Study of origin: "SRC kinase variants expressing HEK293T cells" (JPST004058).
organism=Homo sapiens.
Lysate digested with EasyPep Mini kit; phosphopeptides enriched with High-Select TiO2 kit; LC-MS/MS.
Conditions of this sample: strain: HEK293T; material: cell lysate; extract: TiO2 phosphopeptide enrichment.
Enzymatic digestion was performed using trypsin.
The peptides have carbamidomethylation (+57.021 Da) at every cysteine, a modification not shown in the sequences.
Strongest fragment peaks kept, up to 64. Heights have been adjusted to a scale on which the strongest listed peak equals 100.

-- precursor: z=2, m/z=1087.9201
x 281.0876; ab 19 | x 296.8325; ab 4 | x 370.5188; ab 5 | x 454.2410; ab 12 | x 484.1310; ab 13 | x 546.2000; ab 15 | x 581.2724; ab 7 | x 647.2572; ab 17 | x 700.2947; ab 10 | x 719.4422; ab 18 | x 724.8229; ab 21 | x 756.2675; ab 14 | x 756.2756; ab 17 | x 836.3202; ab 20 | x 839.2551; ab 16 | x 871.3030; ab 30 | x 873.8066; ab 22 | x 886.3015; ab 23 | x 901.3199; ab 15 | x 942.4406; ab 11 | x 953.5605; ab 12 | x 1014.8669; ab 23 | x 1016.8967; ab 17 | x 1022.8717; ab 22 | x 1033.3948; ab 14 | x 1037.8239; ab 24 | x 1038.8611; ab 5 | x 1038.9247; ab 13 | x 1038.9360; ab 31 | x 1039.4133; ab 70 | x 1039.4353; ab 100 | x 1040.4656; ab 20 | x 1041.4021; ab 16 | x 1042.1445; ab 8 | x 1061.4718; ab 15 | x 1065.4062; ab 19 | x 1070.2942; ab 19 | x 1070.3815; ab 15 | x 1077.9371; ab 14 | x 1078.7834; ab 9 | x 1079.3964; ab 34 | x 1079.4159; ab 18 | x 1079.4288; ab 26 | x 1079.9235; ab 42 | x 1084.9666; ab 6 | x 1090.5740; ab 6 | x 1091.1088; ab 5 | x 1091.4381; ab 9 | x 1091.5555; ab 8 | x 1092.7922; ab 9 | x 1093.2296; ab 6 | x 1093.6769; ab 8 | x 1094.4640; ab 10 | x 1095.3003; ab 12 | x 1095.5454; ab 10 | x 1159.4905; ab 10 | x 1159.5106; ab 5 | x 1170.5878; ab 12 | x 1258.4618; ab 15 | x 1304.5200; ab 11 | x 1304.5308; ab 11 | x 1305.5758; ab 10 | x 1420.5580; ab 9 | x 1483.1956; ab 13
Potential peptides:
1) Y[+79.9663]FLHDDRDDGVDY[+79.9663]WAK (good)
Calculated monoisotopic mass: 2173.8184 Da | Matched intensity: 19% | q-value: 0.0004 | From protein: Bcl-2-associated transcription factor 1 (BCLAF1, Q9NYF8) | Location: 846-861 | Taxon: Homo sapiens | Residues whose order the peaks leave open: Y1-L3, H4-D5, R7-D8, D9-D12, W14-A15
What each peak is:
x 281.0876; ab 19; id n/a | x 296.8325; ab 4; id n/a | x 370.5188; ab 5; id n/a | x 454.2410; ab 12; id n/a | x 484.1310; ab 13; id n/a | x 546.2000; ab 15; id n/a | x 581.2724; ab 7; id n/a | x 647.2572; ab 17; id y4 | x 700.2947; ab 10; id n/a | x 719.4422; ab 18; id n/a | x 724.8229; ab 21; id n/a | x 756.2675; ab 14; id n/a | x 756.2756; ab 17; id b5 | x 836.3202; ab 20; id y13++ | x 839.2551; ab 16; id n/a | x 871.3030; ab 30; id b6 | x 873.8066; ab 22; id n/a | x 886.3015; ab 23; id b13++ | x 901.3199; ab 15; id n/a | x 942.4406; ab 11; id n/a | x 953.5605; ab 12; id n/a | x 1014.8669; ab 23; id b15++ | x 1016.8967; ab 17; id n/a | x 1022.8717; ab 22; id n/a | x 1033.3948; ab 14; id y8 | x 1037.8239; ab 24; id n/a | x 1038.8611; ab 5; id n/a | x 1038.9247; ab 13; id precursor-H3PO4++ | x 1038.9360; ab 31; id n/a | x 1039.4133; ab 70; id n/a | x 1039.4353; ab 100; id n/a | x 1040.4656; ab 20; id n/a | x 1041.4021; ab 16; id n/a | x 1042.1445; ab 8; id n/a | x 1061.4718; ab 15; id n/a | x 1065.4062; ab 19; id n/a | x 1070.2942; ab 19; id n/a | x 1070.3815; ab 15; id n/a | x 1077.9371; ab 14; id n/a | x 1078.7834; ab 9; id n/a | x 1079.3964; ab 34; id precursor-NH3++ | x 1079.4159; ab 18; id n/a | x 1079.4288; ab 26; id n/a | x 1079.9235; ab 42; id n/a | x 1084.9666; ab 6; id n/a | x 1090.5740; ab 6; id n/a | x 1091.1088; ab 5; id n/a | x 1091.4381; ab 9; id n/a | x 1091.5555; ab 8; id n/a | x 1092.7922; ab 9; id n/a | x 1093.2296; ab 6; id n/a | x 1093.6769; ab 8; id n/a | x 1094.4640; ab 10; id n/a | x 1095.3003; ab 12; id n/a | x 1095.5454; ab 10; id n/a | x 1159.4905; ab 10; id n/a | x 1159.5106; ab 5; id n/a | x 1170.5878; ab 12; id n/a | x 1258.4618; ab 15; id n/a | x 1304.5200; ab 11; id n/a | x 1304.5308; ab 11; id y10 | x 1305.5758; ab 10; id n/a | x 1420.5580; ab 9; id n/a | x 1483.1956; ab 13; id n/a